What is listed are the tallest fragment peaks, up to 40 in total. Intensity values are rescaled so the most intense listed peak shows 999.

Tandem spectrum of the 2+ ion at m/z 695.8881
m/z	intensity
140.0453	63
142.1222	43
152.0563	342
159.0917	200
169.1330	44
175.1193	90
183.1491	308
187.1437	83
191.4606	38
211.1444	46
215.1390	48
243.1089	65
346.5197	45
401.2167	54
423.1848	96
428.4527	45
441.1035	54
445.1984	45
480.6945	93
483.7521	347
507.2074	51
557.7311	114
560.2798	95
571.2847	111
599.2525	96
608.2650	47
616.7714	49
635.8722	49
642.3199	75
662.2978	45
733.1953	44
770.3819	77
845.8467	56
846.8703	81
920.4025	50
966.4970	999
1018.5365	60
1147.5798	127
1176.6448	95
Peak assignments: 175.1193 -> y1, 571.2847 -> y5, 642.3199 -> y6, 770.3819 -> y7, 966.4970 -> y9, 483.7521 -> y9++, 1176.6448 -> y11, 215.1390 -> b2, 187.1437 -> a2, 183.1491 -> int. PI-CO, 211.1444 -> int. PI
Ranked matches:
1) ITPIPVQAPSPN(deam)R (probable)
Modifications: deamidation on N12
Molecular formula: C62H103N17O19
Monoisotopic mass: 1389.7616 Da
Precursor error: +0.0 ppm
Share of listed intensity explained: 51%
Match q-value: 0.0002
Source protein: AT-rich interactive domain-containing protein arid-1 (arid-1, A0A0K3AXH1)
Protein positions: 615-627
Measured neutral mass: 1389.762 Da

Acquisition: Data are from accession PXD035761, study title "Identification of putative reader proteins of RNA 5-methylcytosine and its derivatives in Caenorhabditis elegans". Sample source (organism): Caenorhabditis elegans. Sample details: material: whole worm lysate, RNA bait pulldown; time: gravid adult; medium: NGM plates with E. coli HB101. The digest was prepared with trypsin. Data were collected on Q Exactive. These are deconvoluted peaks, so an ion of higher charge, the precursor included, can appear at its 1+ m/z.